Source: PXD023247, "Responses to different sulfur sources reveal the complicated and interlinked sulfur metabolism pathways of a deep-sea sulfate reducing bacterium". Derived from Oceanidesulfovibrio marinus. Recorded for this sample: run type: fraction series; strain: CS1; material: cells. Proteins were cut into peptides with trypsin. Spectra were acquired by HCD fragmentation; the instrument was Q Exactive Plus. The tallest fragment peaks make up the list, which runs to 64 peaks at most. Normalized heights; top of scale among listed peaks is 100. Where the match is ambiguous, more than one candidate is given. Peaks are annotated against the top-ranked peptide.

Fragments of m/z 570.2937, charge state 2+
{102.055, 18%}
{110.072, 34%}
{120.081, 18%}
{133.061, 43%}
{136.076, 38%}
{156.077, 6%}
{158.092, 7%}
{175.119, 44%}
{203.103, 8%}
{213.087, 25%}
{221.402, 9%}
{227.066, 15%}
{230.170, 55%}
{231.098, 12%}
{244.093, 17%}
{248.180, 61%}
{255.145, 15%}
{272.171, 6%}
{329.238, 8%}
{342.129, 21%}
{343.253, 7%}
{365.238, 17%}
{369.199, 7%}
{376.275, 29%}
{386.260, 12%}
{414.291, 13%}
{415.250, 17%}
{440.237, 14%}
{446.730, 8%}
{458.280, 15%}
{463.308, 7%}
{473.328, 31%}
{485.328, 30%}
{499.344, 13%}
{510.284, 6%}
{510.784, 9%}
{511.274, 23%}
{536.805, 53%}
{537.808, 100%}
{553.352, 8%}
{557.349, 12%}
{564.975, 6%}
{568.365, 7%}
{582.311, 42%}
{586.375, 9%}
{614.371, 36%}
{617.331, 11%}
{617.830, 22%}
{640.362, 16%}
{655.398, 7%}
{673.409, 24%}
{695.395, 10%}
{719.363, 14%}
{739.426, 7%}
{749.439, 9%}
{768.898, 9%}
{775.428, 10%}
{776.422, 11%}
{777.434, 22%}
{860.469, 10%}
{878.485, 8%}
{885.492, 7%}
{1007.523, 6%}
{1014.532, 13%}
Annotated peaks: 133.061 is y1 +N | 329.238 is b1 +[+229.1629]-V | 458.280 is b2 +E | 557.349 is b3 +V | 614.371 is b4 +G | 777.434 is b5 +Y | 878.485 is b6 +T | 1007.523 is b7 +E | 244.093 is y2-H2O | 860.469 is b6-H2O | 586.375 is a4 | 749.439 is a5 | 102.055 is Imm-E | 136.076 is Imm-Y | 230.170 is intact tag
First choice: [+229.1629]-VEVGYTEN
Conf.: very strong, 99%
Mass error: +1.7 ppm | Matched intensity: 25% | Bond coverage: 7 of 7 | Observed mass: 1138.573 Da